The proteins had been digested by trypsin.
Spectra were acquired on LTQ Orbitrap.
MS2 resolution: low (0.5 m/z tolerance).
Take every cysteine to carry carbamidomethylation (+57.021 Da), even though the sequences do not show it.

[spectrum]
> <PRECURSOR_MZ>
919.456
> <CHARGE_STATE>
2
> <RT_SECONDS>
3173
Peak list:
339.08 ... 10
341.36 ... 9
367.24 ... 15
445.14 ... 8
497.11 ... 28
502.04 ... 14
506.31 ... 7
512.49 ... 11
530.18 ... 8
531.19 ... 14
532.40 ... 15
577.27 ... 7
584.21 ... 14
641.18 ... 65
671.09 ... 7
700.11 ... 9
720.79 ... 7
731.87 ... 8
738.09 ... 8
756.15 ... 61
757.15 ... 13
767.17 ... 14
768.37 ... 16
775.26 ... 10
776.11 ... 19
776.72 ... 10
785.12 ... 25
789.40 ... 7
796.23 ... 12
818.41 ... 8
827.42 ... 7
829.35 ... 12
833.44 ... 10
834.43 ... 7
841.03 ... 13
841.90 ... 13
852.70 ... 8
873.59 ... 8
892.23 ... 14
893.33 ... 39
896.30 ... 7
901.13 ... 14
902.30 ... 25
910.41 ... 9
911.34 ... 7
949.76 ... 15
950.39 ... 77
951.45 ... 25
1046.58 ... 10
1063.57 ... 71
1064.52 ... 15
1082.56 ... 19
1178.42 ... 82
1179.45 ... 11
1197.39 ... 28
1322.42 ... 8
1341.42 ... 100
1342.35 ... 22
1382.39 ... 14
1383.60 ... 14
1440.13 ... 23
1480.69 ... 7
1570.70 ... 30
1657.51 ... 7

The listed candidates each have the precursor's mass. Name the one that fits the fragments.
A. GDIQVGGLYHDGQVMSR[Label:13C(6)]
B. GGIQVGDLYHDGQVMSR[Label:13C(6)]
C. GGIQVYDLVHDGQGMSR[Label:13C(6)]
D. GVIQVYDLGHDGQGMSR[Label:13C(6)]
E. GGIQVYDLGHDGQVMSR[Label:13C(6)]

GVIQVYDLGHDGQGMSR[Label:13C(6)], labeled D. How many b and y ions does each candidate match? 8 for A, 8 for B, 14 for C, 22 for D and 8 for E.

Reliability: 0.99
Explained peaks: 584.21 -> y(5)+ | 641.18 -> y(6)+ | 756.15 -> y(7)+ | 893.33 -> y(8)+ | 950.39 -> y(9)+ | 1063.57 -> y(10)+ | 532.40 -> y(10)++ | 1178.42 -> y(11)+ | 1341.42 -> y(12)+ | 671.09 -> y(12)++ | 720.79 -> y(13)++ | 785.12 -> y(14)++ | 497.11 -> b(5)+ | 775.26 -> b(7)+ | 1082.56 -> b(10)+ | 1197.39 -> b(11)+ | 1382.39 -> b(13)+ | 1570.70 -> b(15)+ | 1657.51 -> b(16)+ | 829.35 -> b(16)++ | 738.09 -> y(7)-H2O+ | 910.41 -> precursor-H2O++ | 757.15 -> y(7)+ M+1 | 951.45 -> y(9)+ M+1 | 1342.35 -> y(12)+ M+1